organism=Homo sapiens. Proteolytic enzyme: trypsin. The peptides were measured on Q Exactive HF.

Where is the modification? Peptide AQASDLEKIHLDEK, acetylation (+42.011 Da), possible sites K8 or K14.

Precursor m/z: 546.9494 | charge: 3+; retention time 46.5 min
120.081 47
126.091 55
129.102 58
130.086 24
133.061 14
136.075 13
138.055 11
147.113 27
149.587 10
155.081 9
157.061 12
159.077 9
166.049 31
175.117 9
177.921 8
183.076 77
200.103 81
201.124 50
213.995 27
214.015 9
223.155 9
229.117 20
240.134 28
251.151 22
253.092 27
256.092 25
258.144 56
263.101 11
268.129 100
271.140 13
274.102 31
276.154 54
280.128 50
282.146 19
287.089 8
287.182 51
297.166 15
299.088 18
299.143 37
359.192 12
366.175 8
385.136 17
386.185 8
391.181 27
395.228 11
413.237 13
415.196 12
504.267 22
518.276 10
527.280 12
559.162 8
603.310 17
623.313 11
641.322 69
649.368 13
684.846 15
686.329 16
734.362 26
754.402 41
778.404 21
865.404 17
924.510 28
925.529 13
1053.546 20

The modification is placed on K8, which gives AQASDLEK[Acetyl]IHLDEK. Checked against y2 at 276.154, y5 at 641.322 and y6 at 754.402: K8 fits, no fit for K14.

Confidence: 0.99
Peak assignments:
  126.091 imm. K(ac)-NH3
  129.102 y1-H2O
  130.086 y1-NH3
  147.113 y1
  183.076 b2-NH3
  200.103 b2
  256.092 int(ASD-H2O)
  258.144 y2-H2O
  271.140 b3
  274.102 int(ASD)
  276.154 y2
  366.175 int(HLD)
  391.181 y3
  395.228 int(LEK[Acetyl]-H2O)
  413.237 int(LEK[Acetyl])
  504.267 y4
  518.276 y8-H2O 2+
  527.280 y8 2+
  623.313 y5-H2O
  641.322 y5
  684.846 y11 2+
  754.402 y6
  924.510 y7
  1053.546 y8